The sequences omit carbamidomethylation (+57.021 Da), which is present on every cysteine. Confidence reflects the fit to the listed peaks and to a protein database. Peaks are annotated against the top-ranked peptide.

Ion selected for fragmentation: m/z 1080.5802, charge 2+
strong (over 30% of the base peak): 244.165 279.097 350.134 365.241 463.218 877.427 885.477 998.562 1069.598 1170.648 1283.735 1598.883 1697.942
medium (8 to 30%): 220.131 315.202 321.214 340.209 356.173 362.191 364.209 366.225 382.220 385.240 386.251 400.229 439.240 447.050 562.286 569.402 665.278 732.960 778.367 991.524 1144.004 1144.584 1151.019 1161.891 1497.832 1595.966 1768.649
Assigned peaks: 244.165 -> y2, 279.097 -> b2, 315.202 -> y3, 350.134 -> b3, 463.218 -> b4, 562.286 -> b5, 778.367 -> b7, 877.427 -> b8, 885.477 -> y8, 998.562 -> y9, 1069.598 -> y10, 1144.584 -> b11-H2O, 1170.648 -> y11, 1283.735 -> y12, 1497.832 -> y14, 1598.883 -> y15, 1697.942 -> y16
Rank 1: DYAIVTDVLTAINQSQLAPK
Certainty: 0.99
Monoisotopic mass: 2159.1474 Da | Protein match: Opaque-phase-specific protein OP4 (CPAR2_107330, G8B8B3) | Organism: Candida parapsilosis

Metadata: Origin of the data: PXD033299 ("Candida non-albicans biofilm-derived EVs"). Sample organism: Lodderomyces parapsilosis CDC317. Sample details: strain: CDC 317 (ATCC MYA-4646); material: biofilm-derived extracellular vesicles; medium: RPMI 1640; time: 48 h biofilm; setting: biofilm in roller bottles, 37 °C. The protein sample was treated with trypsin for digestion. Acquired on Q Exactive.